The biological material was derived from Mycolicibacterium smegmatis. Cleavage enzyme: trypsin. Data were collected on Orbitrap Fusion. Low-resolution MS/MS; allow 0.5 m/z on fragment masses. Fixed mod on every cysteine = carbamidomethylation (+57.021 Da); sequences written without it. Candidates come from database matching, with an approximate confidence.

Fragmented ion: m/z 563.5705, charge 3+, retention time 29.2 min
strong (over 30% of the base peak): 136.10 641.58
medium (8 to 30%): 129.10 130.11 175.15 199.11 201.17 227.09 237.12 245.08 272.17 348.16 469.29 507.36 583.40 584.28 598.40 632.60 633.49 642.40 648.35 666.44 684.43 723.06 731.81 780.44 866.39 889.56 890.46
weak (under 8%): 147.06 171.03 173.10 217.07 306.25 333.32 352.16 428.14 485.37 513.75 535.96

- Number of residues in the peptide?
  13 residues long.

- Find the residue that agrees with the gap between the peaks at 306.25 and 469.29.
  A difference of 163.04 is observed; it matches tyrosine (Y), residue mass 163.06.

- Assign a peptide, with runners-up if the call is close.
  EDYPNRDDTNYMR
P(correct): 99%

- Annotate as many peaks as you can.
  {"641.58": "y10++", "136.10": "Imm-Y", "723.06": "y11++", "175.15": "y1", "684.43": "y5", "583.40": "y4", "469.29": "y3", "245.08": "b2", "227.09": "b2-H2O", "780.44": "y12++", "666.44": "y5-H2O", "217.07": "a2", "306.25": "y2", "428.14": "y10+++", "535.96": "y8++"}

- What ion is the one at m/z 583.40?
  Identity of m/z 583.40: y4 - the last 4 residues (NYMR), charge 1+.